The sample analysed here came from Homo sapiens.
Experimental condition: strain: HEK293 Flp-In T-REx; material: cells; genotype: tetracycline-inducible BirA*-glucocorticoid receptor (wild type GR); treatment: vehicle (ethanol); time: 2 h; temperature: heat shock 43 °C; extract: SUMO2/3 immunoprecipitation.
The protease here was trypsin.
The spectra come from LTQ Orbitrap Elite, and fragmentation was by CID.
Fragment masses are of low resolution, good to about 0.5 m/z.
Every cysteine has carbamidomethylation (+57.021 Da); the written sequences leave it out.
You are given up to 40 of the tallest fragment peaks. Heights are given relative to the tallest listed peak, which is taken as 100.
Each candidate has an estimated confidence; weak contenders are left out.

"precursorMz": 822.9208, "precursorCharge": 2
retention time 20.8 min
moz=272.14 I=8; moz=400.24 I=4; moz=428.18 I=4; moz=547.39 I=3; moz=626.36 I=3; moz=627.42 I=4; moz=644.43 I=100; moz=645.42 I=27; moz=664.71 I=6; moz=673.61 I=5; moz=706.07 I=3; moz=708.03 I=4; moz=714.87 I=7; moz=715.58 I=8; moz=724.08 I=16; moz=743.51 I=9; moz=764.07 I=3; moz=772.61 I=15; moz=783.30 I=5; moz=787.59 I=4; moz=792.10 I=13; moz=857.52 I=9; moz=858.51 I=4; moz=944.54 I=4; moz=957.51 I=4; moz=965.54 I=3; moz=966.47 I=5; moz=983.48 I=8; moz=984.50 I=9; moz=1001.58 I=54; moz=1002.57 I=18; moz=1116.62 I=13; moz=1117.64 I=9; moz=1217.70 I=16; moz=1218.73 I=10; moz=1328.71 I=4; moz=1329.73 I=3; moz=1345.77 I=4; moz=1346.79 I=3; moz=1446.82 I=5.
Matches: {"M[+15.9949]GRAGPRSTADTRPR": 0.90}
Modified residues: oxidation on M1; Molecular formula: C64H113N27O22S; Precursor error: -0.2 ppm; Bonds covered: 5 of 14; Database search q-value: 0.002; Stretches of unproven order: M1-T9, P14-R15
Fragment assignments:
- 272.14: y2
- 626.36: y5-H2O
- 627.42: y5-NH3
- 644.43: y5
- 645.42: y5 13C
- 715.58: y6
- 983.48: b10-H2O
- 984.50: b10-NH3
- 1001.58: b10
- 1002.57: b10 13C
- 1116.62: b11
- 1117.64: b11 13C
- 1217.70: b12
- 1218.73: b12 13C
- 1345.77: a13